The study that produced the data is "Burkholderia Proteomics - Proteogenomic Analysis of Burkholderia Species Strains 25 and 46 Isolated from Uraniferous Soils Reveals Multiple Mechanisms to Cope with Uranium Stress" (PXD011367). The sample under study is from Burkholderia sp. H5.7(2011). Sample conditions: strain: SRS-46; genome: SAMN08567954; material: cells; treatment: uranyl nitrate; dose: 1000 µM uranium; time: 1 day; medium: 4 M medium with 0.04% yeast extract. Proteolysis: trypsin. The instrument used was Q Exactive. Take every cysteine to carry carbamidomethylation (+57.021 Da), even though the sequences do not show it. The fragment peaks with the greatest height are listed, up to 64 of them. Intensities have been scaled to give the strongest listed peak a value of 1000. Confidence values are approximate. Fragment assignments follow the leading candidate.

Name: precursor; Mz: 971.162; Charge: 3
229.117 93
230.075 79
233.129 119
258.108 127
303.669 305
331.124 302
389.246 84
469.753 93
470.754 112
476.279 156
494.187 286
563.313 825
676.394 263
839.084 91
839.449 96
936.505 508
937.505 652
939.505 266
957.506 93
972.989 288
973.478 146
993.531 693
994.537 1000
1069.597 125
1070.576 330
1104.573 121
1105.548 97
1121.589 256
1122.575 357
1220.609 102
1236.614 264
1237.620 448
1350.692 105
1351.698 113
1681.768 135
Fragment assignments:
m/z 389.25: y3
m/z 476.28: y4
m/z 563.31: y5
m/z 676.39: y6
m/z 839.45: y7
m/z 936.51: y8
m/z 993.53: y9
m/z 1121.59: y10
m/z 1236.61: y11
m/z 258.11: b3
m/z 1069.60: b10
m/z 1104.57: y10-17
m/z 469.75: b9-18(2+)
m/z 331.12: int. TND
m/z 494.19: int. YTND
Proposed peptides:
* EAGIKDIQTLYTNDLDQGPYISSTLR - fairly confident
Formula: C127H203N33O45; Theoretical neutral mass: 2910.4611 Da; Explained intensity: 46%; Bond coverage: 11 of 25; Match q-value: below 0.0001; Measured neutral mass: 2910.464 Da